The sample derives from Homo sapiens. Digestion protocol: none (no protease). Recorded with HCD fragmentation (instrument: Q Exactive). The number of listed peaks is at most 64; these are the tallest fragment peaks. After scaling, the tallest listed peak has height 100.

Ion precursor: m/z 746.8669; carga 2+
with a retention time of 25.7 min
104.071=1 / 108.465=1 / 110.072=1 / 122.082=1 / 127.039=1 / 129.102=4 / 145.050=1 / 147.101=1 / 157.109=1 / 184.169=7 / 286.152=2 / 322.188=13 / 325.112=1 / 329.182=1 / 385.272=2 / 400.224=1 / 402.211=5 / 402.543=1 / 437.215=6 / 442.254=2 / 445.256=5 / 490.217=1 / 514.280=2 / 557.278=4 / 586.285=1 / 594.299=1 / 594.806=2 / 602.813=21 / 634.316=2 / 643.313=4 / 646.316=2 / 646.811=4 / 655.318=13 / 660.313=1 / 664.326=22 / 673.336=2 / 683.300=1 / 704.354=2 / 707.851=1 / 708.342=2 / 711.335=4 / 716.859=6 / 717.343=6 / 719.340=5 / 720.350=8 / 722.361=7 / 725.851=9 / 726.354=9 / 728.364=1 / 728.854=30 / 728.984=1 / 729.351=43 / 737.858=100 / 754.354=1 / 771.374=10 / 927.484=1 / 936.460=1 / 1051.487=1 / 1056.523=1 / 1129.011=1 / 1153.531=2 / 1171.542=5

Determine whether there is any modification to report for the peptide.
None.

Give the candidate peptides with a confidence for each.
RERDVDREDRF
Est. probability: 99%

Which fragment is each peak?
322.188	y2
437.215	y3
722.361	y5
936.460	y7
1051.487	y8
286.152	b2
442.254	b3
557.278	b4
771.374	b6
927.484	b7
1056.523	b8
1171.542	b9
586.285	b9^2+
664.326	b10^2+
704.354	y5-H2O
660.313	y10-NH3^2+
754.354	b6-NH3
1153.531	b9-H2O
655.318	b10-H2O^2+
737.858	parent-H2O^2+

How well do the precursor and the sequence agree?
m/z (calc) = 746.8662; error = +0.9 ppm.